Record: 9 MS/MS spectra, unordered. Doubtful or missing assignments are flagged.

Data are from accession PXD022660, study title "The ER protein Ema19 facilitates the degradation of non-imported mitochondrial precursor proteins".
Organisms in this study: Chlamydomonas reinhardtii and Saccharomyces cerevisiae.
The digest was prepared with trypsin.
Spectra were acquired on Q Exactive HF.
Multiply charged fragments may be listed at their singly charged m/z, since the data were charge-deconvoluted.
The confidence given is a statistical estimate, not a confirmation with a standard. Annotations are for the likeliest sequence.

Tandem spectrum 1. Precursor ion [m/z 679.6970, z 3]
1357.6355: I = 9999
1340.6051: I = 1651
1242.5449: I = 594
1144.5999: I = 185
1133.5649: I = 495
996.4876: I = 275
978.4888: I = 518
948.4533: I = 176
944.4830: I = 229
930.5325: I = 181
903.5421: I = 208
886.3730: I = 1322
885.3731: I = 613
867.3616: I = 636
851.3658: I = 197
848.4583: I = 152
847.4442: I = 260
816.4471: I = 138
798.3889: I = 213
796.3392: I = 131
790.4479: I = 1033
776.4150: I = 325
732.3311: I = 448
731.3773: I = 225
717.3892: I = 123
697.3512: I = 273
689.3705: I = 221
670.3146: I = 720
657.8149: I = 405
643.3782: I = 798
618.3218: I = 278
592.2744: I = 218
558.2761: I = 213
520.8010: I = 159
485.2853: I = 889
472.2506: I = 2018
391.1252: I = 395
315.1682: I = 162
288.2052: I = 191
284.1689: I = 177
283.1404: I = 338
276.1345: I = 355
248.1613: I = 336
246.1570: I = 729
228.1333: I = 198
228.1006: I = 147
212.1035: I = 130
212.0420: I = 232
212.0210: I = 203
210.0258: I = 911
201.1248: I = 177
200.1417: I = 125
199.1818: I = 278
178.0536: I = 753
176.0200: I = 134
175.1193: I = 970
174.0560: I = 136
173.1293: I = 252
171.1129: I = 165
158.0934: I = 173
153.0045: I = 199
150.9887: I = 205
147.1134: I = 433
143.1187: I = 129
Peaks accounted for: 147.1134 is y1 | 248.1613 is y2 | 643.3782 is y6 | 790.4479 is y7 | 903.5421 is y8 | 520.8010 is y9^2+ | 276.1345 is b3 | 697.3512 is b7 | 798.3889 is b8 | 996.4876 is b10 | 1133.5649 is b11 | 978.4888 is b10-H2O | 558.2761 is b11-H2O^2+
First choice: AGFVNHATPTHIFPNALTK as its M+1 isotope (99%)
Elemental formula: C94H142N26O25
Share of listed intensity explained: 15%
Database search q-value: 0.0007
Precursor neutral mass: 2036.069 Da (M+1 peak)
Residues the ladder does not order: A1-F3, V4-A7, P9-T10, P14-L17

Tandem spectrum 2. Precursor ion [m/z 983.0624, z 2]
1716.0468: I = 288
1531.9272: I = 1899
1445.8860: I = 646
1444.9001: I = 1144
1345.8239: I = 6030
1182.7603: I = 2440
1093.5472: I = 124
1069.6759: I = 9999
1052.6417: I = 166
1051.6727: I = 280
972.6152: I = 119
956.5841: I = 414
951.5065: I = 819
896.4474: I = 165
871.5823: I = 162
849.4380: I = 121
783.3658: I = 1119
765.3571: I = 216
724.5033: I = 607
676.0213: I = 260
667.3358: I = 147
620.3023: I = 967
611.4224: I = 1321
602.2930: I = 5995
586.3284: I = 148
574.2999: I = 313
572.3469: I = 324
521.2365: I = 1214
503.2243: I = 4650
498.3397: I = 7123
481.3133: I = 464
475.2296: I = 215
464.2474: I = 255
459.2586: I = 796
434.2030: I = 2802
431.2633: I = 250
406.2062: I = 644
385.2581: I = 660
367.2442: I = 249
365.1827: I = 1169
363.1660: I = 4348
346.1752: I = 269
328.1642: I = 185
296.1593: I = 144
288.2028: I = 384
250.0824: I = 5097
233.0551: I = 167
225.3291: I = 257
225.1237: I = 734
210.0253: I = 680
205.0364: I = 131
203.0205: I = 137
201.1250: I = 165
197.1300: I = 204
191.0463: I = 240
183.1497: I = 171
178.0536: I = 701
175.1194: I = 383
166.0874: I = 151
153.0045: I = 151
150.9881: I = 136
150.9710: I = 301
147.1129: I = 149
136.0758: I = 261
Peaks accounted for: -
First choice: unassigned
Precursor neutral mass: 1964.110 Da

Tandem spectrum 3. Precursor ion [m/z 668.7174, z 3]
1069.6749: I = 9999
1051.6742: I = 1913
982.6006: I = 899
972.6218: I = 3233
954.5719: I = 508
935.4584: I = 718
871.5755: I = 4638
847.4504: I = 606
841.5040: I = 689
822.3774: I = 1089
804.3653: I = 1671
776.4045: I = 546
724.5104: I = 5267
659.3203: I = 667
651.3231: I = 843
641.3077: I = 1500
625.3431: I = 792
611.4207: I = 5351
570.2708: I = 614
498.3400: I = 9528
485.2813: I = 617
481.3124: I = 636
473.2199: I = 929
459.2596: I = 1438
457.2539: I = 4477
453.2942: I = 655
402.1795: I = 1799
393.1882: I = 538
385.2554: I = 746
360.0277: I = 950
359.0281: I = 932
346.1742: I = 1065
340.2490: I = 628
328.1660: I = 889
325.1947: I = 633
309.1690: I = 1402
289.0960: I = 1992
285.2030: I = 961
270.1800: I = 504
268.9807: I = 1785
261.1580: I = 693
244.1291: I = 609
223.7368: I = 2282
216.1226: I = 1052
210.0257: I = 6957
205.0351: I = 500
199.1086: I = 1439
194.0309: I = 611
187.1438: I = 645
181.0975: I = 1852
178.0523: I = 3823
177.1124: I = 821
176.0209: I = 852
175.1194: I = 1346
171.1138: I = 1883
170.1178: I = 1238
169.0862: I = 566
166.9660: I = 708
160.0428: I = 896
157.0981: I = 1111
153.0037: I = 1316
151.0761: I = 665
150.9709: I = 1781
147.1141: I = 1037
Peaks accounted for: 498.3400 is y4 | 611.4207 is y5 | 724.5104 is y6 | 871.5755 is y7 | 972.6218 is y8 | 1069.6749 is y9 | 289.0960 is b2 | 402.1795 is b3 | 473.2199 is b4 | 659.3203 is b6 | 822.3774 is b7 | 935.4584 is b8 | 481.3124 is y4-NH3 | 1051.6742 is y9-H2O | 641.3077 is b6-H2O | 804.3653 is b7-H2O | 171.1138 is int(PT-CO) | 181.0975 is int(PT-H2O) | 199.1086 is int(PT) | 261.1580 is int(FL) | 328.1660 is int(PTF-H2O) | 346.1742 is int(PTF) | 459.2596 is int(LPTF)
First choice: C(cam)QLASVYLPTFLIPLRL (99%)
Elemental formula: C95H154N22O23S
Error: +1.3 ppm
Share of listed intensity explained: 55%
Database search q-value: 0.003
Precursor neutral mass: 2003.130 Da
Residues the ladder does not order: C1-Q2, S5-V6, P14-L17

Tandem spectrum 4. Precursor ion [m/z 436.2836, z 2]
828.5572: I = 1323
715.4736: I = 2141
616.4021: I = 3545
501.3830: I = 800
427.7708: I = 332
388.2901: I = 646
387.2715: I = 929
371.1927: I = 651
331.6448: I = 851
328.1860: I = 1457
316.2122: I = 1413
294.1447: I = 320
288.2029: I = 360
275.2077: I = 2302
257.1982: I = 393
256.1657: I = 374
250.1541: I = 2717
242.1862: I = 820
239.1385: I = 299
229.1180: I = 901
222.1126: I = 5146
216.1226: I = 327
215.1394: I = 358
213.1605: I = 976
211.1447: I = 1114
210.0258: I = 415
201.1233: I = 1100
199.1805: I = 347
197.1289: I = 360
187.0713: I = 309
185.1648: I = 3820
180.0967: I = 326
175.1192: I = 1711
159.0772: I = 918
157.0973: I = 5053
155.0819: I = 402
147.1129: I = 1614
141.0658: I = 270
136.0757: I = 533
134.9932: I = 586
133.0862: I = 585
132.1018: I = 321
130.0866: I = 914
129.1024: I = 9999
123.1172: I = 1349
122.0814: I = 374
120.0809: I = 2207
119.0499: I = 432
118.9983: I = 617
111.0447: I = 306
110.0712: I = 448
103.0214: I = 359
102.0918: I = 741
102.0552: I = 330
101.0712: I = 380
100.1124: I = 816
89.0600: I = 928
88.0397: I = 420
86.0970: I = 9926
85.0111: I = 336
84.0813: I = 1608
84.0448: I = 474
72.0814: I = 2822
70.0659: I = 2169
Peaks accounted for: 147.1129 is y1 | 275.2077 is y2 | 388.2901 is y3 | 616.4021 is y5 | 715.4736 is y6 | 157.0973 is b1 | 256.1657 is b2 | 371.1927 is b3 | 130.0866 is y1-NH3 | 257.1982 is y2-H2O | 129.1024 is a1 | 427.7708 is parent-NH3^2+ | 201.1233 is int(DL-CO) | 229.1180 is int(DL) | 242.1862 is int(IK) | 328.1860 is int(VDL) | 72.0814 is Imm-V | 84.0813 is Imm-K-NH3 | 86.0970 is Imm-L/I | 88.0397 is Imm-D
First choice: (carb)-LVDLIKK (85%); other (15%)
Elemental formula: C40H74N10O11
Error: -1.4 ppm
Share of listed intensity explained: 54%
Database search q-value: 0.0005
Precursor neutral mass: 870.553 Da
Residues the ladder does not order: none

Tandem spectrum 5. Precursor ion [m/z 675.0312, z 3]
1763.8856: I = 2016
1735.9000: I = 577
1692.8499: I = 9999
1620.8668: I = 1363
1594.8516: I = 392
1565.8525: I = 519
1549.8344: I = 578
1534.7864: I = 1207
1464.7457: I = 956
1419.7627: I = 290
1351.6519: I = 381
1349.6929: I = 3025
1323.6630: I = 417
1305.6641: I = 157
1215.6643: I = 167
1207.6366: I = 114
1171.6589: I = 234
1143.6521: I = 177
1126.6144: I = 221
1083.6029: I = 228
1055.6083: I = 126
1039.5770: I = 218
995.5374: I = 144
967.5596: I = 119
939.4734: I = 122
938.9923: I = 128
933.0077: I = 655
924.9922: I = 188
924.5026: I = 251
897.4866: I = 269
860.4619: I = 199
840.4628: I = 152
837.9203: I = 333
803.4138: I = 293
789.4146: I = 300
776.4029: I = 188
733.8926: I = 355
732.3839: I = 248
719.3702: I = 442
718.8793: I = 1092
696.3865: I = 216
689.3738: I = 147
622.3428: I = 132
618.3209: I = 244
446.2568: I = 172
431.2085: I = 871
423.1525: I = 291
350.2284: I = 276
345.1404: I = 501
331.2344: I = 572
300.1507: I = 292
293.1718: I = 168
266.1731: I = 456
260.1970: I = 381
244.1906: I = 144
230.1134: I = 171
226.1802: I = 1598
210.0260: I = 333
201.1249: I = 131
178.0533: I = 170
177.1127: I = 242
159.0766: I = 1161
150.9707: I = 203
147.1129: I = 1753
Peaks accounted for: -
First choice: not identified
Precursor neutral mass: 2022.072 Da

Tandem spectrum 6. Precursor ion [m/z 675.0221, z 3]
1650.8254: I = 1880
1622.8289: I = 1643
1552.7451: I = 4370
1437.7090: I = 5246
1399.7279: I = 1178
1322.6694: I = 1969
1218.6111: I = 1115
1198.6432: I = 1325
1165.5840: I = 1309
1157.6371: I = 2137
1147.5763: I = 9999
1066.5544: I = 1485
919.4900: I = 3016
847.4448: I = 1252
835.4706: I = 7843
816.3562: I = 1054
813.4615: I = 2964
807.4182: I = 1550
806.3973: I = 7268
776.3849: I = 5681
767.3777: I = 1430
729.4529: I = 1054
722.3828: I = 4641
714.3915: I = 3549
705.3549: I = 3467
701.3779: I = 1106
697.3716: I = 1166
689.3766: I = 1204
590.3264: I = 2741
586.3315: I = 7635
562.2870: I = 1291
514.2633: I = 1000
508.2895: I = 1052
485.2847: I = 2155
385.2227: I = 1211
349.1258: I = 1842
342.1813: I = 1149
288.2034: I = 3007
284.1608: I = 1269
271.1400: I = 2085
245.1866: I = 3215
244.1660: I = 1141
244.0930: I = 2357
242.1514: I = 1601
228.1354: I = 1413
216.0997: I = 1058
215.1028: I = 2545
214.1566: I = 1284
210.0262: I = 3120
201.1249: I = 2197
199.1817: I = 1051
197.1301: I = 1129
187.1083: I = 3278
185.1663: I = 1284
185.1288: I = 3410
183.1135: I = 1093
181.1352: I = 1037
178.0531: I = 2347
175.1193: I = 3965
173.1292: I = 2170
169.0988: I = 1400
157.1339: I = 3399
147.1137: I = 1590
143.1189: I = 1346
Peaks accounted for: 245.1866 is y2 | 701.3779 is y6 | 215.1028 is b2 | 722.3828 is b6 | 835.4706 is b7 | 1322.6694 is b12 | 1437.7090 is b13 | 776.3849 is b14^2+ | 1650.8254 is b15 | 284.1608 is b5-H2O^2+ | 705.3549 is b6-NH3 | 1157.6371 is b11-H2O | 767.3777 is b14-H2O^2+ | 187.1083 is a2 | 1622.8289 is a15 | 508.2895 is int(IKEH)
First choice: DVIKEHLPAATM(ox)DNVQIL (85%); other (15%)
Elemental formula: C88H147N23O29S
Error: -0.5 ppm
Share of listed intensity explained: 31%
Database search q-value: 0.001
Precursor neutral mass: 2022.044 Da
Residues the ladder does not order: D1-V2, I3-H6, P8-M12

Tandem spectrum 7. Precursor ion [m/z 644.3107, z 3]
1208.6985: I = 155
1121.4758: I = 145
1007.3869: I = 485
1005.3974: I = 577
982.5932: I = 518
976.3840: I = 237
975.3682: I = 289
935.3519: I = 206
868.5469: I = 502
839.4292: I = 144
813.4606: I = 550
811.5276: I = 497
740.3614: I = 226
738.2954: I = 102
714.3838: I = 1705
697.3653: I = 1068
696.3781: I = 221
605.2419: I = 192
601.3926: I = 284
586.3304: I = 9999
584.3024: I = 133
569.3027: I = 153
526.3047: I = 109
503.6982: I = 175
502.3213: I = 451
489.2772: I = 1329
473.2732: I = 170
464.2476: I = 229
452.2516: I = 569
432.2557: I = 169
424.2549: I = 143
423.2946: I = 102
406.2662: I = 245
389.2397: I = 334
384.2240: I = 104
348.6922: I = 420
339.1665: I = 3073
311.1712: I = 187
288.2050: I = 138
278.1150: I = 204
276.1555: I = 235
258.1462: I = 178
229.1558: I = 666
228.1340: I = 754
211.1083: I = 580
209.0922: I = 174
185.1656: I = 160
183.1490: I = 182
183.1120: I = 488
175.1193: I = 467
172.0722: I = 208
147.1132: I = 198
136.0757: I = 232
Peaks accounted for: 175.1193 is y1 | 288.2050 is y2 | 432.2557 is y4 | 489.2772 is y5 | 586.3304 is y6 | 172.0722 is b3 | 569.3027 is y6-NH3 | 258.1462 is int(SGL)
First choice: GGGGGGGVLVDGMDASGPGSGLR as its M+1 isotope (65%); other (35%)
Precursor neutral mass: 1929.910 Da (M+1 peak)

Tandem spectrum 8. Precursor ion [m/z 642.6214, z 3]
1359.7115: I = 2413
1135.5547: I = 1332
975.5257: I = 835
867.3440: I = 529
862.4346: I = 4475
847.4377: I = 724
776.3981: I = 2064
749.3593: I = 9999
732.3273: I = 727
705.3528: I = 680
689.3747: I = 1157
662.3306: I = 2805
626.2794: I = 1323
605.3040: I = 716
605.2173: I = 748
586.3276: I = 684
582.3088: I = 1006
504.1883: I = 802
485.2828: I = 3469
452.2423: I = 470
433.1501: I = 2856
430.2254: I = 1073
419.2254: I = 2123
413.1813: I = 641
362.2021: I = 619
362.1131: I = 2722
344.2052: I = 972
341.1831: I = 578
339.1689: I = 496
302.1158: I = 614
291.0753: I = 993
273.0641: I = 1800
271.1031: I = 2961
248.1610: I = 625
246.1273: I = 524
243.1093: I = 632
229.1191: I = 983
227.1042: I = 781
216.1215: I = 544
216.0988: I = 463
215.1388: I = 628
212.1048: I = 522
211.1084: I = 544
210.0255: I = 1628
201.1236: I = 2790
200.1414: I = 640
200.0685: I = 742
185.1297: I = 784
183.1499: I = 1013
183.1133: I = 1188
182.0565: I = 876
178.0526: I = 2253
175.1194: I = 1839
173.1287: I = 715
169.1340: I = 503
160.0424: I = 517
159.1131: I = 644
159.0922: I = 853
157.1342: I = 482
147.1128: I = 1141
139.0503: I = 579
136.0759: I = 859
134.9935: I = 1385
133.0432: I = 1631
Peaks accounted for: 147.1128 is y1 | 248.1610 is y2 | 362.2021 is y3 | 419.2254 is y4 | 605.3040 is y5 | 662.3306 is y6 | 749.3593 is y7 | 862.4346 is y8 | 975.5257 is y9 | 1135.5547 is y10 | 291.0753 is b2 | 362.1131 is b3 | 433.1501 is b4 | 504.1883 is b5 | 732.3273 is y7-NH3 | 273.0641 is b2-H2O | 173.1287 is int(IS-CO) | 183.1133 is int(IS-H2O) | 201.1236 is int(IS) | 216.0988 is int(NT) | 133.0432 is Imm-C(cam) | 159.0922 is Imm-W
First choice: (carb)-SC(cam)AAAGTEC(cam)LISGWGNTK (90%)
Elemental formula: C78H124N24O29S2
Error: +0.8 ppm
Share of listed intensity explained: 50%
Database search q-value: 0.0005
Precursor neutral mass: 1924.842 Da
Residues the ladder does not order: S1-C2, G6-E8

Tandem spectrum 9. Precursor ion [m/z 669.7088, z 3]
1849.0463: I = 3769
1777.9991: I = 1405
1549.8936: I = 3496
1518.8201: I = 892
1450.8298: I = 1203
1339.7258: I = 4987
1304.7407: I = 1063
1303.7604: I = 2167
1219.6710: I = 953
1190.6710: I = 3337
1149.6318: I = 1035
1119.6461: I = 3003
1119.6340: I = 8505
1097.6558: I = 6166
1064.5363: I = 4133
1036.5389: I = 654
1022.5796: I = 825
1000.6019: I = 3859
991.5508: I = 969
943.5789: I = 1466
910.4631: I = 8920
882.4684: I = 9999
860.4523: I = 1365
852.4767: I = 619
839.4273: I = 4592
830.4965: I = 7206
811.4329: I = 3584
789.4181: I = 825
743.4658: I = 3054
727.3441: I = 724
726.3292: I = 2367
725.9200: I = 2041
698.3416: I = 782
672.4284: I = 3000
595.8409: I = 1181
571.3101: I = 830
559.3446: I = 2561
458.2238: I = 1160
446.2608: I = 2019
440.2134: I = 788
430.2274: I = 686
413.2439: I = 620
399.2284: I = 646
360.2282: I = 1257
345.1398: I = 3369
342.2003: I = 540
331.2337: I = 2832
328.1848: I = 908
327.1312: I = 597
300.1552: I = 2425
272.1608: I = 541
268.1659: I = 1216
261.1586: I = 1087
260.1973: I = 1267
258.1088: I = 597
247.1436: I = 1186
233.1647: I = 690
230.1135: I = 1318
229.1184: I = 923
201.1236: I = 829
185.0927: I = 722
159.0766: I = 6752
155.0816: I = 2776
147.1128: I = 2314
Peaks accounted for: -
First choice: no reliable match
Precursor neutral mass: 2006.105 Da